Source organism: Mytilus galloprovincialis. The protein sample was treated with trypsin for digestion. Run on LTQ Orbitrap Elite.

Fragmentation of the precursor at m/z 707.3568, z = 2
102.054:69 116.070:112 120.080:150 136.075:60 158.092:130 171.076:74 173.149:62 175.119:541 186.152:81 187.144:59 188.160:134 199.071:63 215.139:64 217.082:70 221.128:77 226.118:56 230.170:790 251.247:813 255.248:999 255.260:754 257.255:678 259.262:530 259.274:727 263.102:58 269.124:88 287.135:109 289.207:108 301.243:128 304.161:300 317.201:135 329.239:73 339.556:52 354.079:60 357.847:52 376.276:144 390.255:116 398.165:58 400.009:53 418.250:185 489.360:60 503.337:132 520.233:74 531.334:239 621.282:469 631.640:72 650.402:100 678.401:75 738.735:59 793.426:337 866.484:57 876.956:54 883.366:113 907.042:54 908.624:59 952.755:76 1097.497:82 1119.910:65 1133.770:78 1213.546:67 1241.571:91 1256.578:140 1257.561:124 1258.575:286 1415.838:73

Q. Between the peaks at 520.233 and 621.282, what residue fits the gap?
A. The gap equals 101.049 and corresponds to threonine (T), which has a residue mass of 101.048.

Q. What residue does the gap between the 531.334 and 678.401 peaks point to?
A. The step is 147.067; phenylalanine (F) has residue mass 147.068 and matches it.

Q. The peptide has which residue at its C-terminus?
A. Arginine, written R.

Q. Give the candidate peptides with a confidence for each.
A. (tmt)-STLFDTSEER (99%)

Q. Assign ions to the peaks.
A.
175.119	y1
304.161	y2
520.233	y4
621.282	y5
883.366	y7
1097.497	y9
317.201	b1
418.250	b2
531.334	b3
678.401	b4
793.426	b5
158.092	y1-NH3
287.135	y2-NH3
289.207	a1
390.255	a2
503.337	a3
650.402	a4
102.054	imm. E
120.080	imm. F
230.170	cleaved tag

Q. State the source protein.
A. Uncharacterized protein (MGAL_10B001282, A0A8B6GDW4), residues 43 to 52; the same sequence is also encoded elsewhere (other genes: 1).

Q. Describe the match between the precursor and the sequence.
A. Calculated m/z 707.3566 implies an error of +0.3 ppm.

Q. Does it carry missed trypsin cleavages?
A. The peptide contains none.